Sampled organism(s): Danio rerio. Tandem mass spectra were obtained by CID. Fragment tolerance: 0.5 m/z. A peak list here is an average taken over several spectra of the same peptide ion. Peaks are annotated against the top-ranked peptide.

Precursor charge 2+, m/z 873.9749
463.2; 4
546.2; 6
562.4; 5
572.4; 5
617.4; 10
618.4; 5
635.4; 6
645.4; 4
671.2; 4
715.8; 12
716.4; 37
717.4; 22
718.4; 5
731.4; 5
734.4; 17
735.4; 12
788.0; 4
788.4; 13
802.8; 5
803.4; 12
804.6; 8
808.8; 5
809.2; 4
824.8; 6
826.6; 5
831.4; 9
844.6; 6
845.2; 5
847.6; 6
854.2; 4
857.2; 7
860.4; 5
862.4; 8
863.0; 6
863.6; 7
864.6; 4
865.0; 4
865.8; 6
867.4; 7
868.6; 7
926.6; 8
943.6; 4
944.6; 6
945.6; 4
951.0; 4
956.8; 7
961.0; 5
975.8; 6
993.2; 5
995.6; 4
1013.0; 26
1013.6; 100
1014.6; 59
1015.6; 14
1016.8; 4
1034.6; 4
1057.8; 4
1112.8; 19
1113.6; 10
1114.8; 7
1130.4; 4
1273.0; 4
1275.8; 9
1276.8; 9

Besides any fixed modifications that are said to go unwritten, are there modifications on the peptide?
No, there is none to report.

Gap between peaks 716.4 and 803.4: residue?
The gap comes to 87.0. The residue that fits is serine (S), residue mass 87.0.

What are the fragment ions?
716.4 [y6] | 803.4 [y7 +S] | 1013.6 [y9 +PI] | 1112.8 [y10 +V] | 1275.8 [y11 +Y] | 731.4 [y12²⁺ +W] | 788.4 [y13²⁺ +L] | 635.4 [b5] | 734.4 [b6 +V] | 831.4 [b7 +P] | 944.6 [b8 +I] | 995.6 [y9-H2O] | 617.4 [b5-H2O] | 926.6 [b8-H2O] | 865.0 [precursor-H2O²⁺] | 618.4 [b5-H2O isotope] | 717.4 [y6 isotope] | 804.6 [y7 isotope] | 945.6 [b8 isotope] | 1014.6 [y9 isotope] | 1276.8 [y11 isotope]

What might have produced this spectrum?
ATLWYVPISLQNVDK (very strong, 99%)

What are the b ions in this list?
b5, b6, b7 and b8.

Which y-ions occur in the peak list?
y6, y7, y9, y10, y11, y12 and y13.